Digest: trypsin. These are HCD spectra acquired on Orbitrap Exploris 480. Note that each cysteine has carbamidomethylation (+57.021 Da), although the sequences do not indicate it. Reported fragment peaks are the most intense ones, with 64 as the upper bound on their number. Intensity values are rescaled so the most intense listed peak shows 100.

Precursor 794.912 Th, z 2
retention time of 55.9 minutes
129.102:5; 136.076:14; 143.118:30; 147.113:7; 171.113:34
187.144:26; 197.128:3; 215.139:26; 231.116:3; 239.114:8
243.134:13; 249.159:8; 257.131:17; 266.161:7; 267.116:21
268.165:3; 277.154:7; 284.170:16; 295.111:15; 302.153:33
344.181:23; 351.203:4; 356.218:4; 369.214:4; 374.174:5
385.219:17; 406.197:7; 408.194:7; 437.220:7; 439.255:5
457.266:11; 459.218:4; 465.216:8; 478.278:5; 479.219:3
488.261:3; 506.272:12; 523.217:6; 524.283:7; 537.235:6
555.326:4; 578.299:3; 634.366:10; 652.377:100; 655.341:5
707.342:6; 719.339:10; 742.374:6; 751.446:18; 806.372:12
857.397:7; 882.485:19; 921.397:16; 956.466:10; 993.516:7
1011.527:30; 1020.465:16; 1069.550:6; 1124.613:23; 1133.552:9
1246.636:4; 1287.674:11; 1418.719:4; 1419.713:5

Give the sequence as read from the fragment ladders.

With a charge of 2+, the precursor at m/z 794.912 amounts to 1587.809 Da as a neutral molecule.

Starting from water plus a proton (19.018), the y series reads from the C-terminus:
y1 147.113: +128.095 = K
y2 284.170: +137.057 = H
y3 385.219: +101.049 = T
y5 555.326: +170.107 = a gap (could be A + V, or G + L/I, in either order)
y6 652.377: +97.051 = P
y7 751.446: +99.069 = V
y8 882.485: +131.039 = M
y9 1011.527: +129.042 = E
y10 1124.613: +113.086 = L/I
y11 1287.674: +163.061 = Y
y12 1418.719: +131.045 = M
Subtracting the last y ion from MH+: 170.10 = a gap (could be A + V, or G + L/I, in either order)

b ions in order from the N-terminus, measured from a proton (1.007):
b2 171.113: +170.106 = a gap (could be A + V, or G + L/I, in either order)
b3 302.153: +131.040 = M
b4 465.216: +163.063 = Y
b5 578.299: +113.083 = L/I
b6 707.342: +129.043 = E

Sequence with mass gaps: [gap 170.106]MYLEMVP[gap 170.107]THK. Mass does not tell L from I, so L stands for either.

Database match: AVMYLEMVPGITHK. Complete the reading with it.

Gap 170.106 -> AV (170.106)
Gap 170.107 -> GI (170.106)
The whole peptide comes to 1587.815 Da, against 1587.809 measured.

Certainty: 0.99
Peak assignments:
m/z 147.113: y_1
m/z 284.170: y_2
m/z 385.219: y_3
m/z 555.326: y_5
m/z 652.377: y_6
m/z 751.446: y_7
m/z 882.485: y_8
m/z 1011.527: y_9
m/z 506.272: y_9²⁺
m/z 1124.613: y_10
m/z 1287.674: y_11
m/z 1418.719: y_12
m/z 171.113: b_2
m/z 302.153: b_3
m/z 465.216: b_4
m/z 578.299: b_5
m/z 707.342: b_6
m/z 129.102: y_1-H2O
m/z 266.161: y_2-H2O
m/z 634.366: y_6-H2O
m/z 993.516: y_9-H2O
m/z 143.118: a_2
m/z 437.220: a_4
m/z 187.144: int IT-CO
m/z 197.128: int VP
m/z 215.139: int IT
m/z 231.116: int VM
m/z 239.114: int TH
m/z 243.134: int LE
m/z 249.159: int YL-CO
m/z 267.116: int MY-CO
m/z 268.165: int PGI
m/z 277.154: int YL
m/z 295.111: int MY
m/z 369.214: int PGIT
m/z 374.174: int LEM
m/z 406.197: int YLE
m/z 408.194: int MYL
m/z 537.235: int MYLE
m/z 136.076: imm(Y)
m/z 1419.713: y_12 13C